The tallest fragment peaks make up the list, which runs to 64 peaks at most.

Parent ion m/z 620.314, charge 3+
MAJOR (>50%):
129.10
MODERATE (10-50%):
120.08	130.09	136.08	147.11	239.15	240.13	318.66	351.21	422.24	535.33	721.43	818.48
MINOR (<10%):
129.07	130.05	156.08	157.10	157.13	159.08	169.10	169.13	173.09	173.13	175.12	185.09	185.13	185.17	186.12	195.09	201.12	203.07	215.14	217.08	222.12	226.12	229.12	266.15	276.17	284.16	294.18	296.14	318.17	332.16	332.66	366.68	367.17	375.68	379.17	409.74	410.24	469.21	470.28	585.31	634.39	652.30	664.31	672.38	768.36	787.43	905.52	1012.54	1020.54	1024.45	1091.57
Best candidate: QKETGHSADSPSVLAGFK - 0.99
Intensity explained: 70%; Cleavages seen: 11 of 17; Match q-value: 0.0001; Measured neutral mass: 1857.920 Da; Termini: one end was not made by the enzyme
Ions assigned: b2-H2O++ 120.08, internal AG 129.07, y1-H2O+ 129.10, y1-NH3+ 130.09, y1+ 147.11, internal LA-CO 157.13, internal TG 159.08, b3-NH3++ 185.09, internal LA 185.13, internal GH 195.09, internal DS 203.07, b2-H2O+ 239.15, b2-NH3+ 240.13, internal PSV-H2O 266.15, y2-H2O+ 276.17, internal PSV 284.16, y2+ 294.18, internal TGH 296.14, b6-H2O++ 332.16, b6-NH3++ 332.66, y3+ 351.21, b7-H2O++ 375.68, y8++ 409.74, y8++ 13C 410.24, y4+ 422.24, y5+ 535.33, y6+ 634.39, b6-NH3+ 664.31, y7+ 721.43, b7+ 768.36, y8+ 818.48, y9+ 905.52, y10+ 1020.54, y11+ 1091.57

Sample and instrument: Sample details: organism: Alternaria alternata; material: resting conidia. Protease used: trypsin. The instrument was Q Exactive.